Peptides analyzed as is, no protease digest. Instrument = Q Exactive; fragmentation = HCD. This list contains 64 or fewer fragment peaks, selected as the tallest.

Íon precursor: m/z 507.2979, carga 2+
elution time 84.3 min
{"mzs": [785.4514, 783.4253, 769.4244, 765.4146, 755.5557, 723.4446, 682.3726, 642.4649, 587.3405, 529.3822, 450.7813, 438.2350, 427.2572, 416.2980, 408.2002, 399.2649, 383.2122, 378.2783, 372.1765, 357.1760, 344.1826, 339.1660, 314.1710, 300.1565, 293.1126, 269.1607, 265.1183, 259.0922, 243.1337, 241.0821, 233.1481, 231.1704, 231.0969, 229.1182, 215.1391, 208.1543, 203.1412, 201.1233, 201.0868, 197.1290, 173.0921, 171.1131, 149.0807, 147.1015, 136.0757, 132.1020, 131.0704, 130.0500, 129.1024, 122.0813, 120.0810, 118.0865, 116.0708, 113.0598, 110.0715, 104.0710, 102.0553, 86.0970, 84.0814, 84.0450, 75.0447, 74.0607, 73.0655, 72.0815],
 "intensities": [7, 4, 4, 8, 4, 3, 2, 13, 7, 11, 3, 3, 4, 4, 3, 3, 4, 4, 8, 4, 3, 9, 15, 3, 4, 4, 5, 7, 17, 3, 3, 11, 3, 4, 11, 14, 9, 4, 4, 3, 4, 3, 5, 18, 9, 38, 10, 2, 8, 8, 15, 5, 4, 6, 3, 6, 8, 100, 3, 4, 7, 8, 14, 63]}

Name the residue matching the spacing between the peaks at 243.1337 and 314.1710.
Observed 71.0373, residue mass 71.0371, matched to alanine (A).

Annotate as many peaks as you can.
132.10 y1 | 231.17 y2 | 587.34 y6 | 243.13 b2 | 314.17 b3 | 427.26 b4 | 682.37 b7 | 783.43 b8 | 765.41 b8-H2O | 215.14 a2 | 173.09 EA-CO internal | 201.09 EA internal | 201.12 TV internal | 357.18 PTGT internal | 72.08 immonium V | 74.06 immonium T | 84.05 immonium E-H2O | 86.10 immonium L/I | 102.06 immonium E

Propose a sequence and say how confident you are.
  LEALPTGTVL: 98%